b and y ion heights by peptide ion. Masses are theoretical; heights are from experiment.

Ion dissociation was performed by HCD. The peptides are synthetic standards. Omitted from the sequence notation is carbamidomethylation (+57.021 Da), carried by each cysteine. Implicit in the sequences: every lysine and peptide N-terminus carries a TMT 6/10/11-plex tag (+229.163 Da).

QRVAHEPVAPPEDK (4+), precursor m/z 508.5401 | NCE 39
257.669	1	b2 2+
274.503	1	b5 3+
317.517	6	b6 3+
349.868	48	b7 3+
358.229	1	b1
359.203	46	y4 2+
376.276	32	y1
382.891	5	b8 3+
406.570	4	b9 3+
407.729	85	y5 2+
411.251	28	b5 2+
438.921	2	b10 3+
475.772	99	b6 2+
491.303	39	y2
524.298	77	b7 2+
573.833	92	b8 2+
609.351	100	b9 2+
620.345	31	y3
684.435	2	b4
717.398	75	y4
814.451	6	y5
821.494	3	b5
950.537	8	b6

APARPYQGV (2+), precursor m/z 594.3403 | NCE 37
118.086	6	y1
175.108	8	y2
301.207	100	b1
303.166	10	y3
313.203	20	b4 2+
361.729	2	b5 2+
398.260	2	b2
443.261	7	b6 2+
444.240	1	y8 2+
466.230	2	y4
469.297	14	b3
507.290	15	b7 2+
535.801	10	b8 2+
563.282	19	y5
625.398	7	b4
719.383	2	y6
790.421	2	y7
885.514	1	b6
887.473	70	y8

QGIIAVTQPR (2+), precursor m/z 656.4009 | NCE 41
175.119	36	y1
272.172	52	y2
358.229	51	b1
400.230	13	y3
415.250	63	b2
501.278	13	y4
528.334	95	b3
600.346	10	y5
641.418	85	b4
671.383	24	y6
712.456	100	b5
784.468	26	y7
811.524	32	b6
897.552	8	y8
912.572	14	b7
954.573	39	y9
1040.630	4	b8

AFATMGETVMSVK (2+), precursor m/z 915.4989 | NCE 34
301.207	79	b1
376.276	100	y1
447.270	3	y6 2+
448.276	61	b2
475.344	27	y2
519.313	58	b3
562.376	52	y3
620.361	54	b4
693.417	44	y4
751.401	28	b5
792.485	17	y5
808.422	15	b6
893.533	36	y6
937.465	29	b7
1022.575	8	y7
1038.513	22	b8
1079.597	35	y8
1137.581	18	b9
1210.637	21	y9
1268.622	16	b10
1311.685	21	y10
1355.654	11	b11
1382.722	16	y11
1454.722	4	b12
1529.791	12	y12

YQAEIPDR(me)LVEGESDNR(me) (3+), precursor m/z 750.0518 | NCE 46
189.135	35	y1
303.178	100	y2
393.234	24	b1
418.204	2	y3
505.237	6	y4
521.292	29	b2
592.329	22	b3
601.810	3	y10 2+
608.830	1	b8 2+
634.279	1	y5
691.301	8	y6
721.372	39	b4
820.343	5	y7
834.456	9	b5
919.412	5	y8
1032.496	3	y9
1046.536	2	b7

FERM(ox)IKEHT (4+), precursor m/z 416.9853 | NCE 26
120.066	28	y1
257.124	7	y2
331.695	7	b3 2+
372.216	2	y4 2+
377.239	6	b1
387.220	27	y7 3+
405.212	3	b4 2+
427.258	13	b6 3+
428.758	4	y5 2+
470.272	100	b7 3+
502.276	3	y6 2+
506.281	10	b2
515.959	75	b8 3+
704.905	1	b7 2+

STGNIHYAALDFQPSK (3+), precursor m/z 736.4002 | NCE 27
280.684	3	y3 2+
376.276	10	y1
420.232	36	b6 2+
463.308	4	y2
501.764	31	b7 2+
537.282	49	b8 2+
560.361	100	y3
572.801	71	b9 2+
589.314	3	b4
629.343	19	b10 2+
686.857	68	b11 2+
688.419	14	y4
702.398	16	b5
753.401	3	y11 2+
760.391	22	b12 2+
824.420	53	b13 2+
835.488	16	y5
839.457	7	b6
950.514	18	y6
1002.521	2	b7
1063.599	10	y7
1073.558	2	b8
1134.636	5	y8
1205.673	6	y9
1257.679	1	b10
1368.736	2	y10

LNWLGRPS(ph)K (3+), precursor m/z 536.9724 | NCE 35
320.667	20	y3 2+
343.254	15	b1
376.276	40	y1
457.297	15	b2
485.295	100	b6 2+
533.822	6	b7 2+
576.810	4	y7 2+
633.831	4	y8 2+
640.327	4	y3
643.377	31	b3
756.461	15	b4
813.482	9	b5

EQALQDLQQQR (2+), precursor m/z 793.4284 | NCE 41
175.119	54	y1
303.178	12	y2
359.213	65	b1
431.236	11	y3
487.271	66	b2
558.308	78	b3
559.295	18	y4
671.393	43	b4
672.379	100	y5
787.406	10	y6
799.451	16	b5
914.478	66	b6
915.464	23	y7
1027.562	9	b7
1028.548	11	y8
1099.585	10	y9
1155.621	4	b8
1227.644	8	y10

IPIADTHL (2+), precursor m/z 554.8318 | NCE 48
269.161	30	y2
343.254	100	b1
370.208	4	y3
440.307	11	b2
553.391	23	b3
556.273	1	y5
624.428	8	b4
739.455	28	b5
766.409	1	y7
840.503	1	b6

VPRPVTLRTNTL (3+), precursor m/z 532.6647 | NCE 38
132.102	14	y1
233.150	16	y2
291.700	100	b3 2+
329.239	75	b1
389.760	6	b5 2+
426.291	4	b2
440.284	12	b6 2+
496.826	16	b7 2+
507.801	4	y9 2+
582.393	2	b3
604.341	6	y5
625.401	4	b9 2+
634.378	25	y11 2+
717.425	10	y6
818.473	27	y7
917.541	6	y8
1014.594	35	y9

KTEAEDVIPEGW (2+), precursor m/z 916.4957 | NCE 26
205.097	2	y1
262.119	2	y2
391.161	1	y3
488.214	72	y4
566.816	15	b6 2+
601.298	5	y5
616.350	26	b7 2+
672.892	67	b8 2+
721.419	3	b9 2+
785.940	15	b10 2+
814.451	9	b11 2+
817.518	2	b3
888.555	1	b4
1017.598	3	b5
1132.625	9	b6
1231.693	23	b7
1344.777	100	b8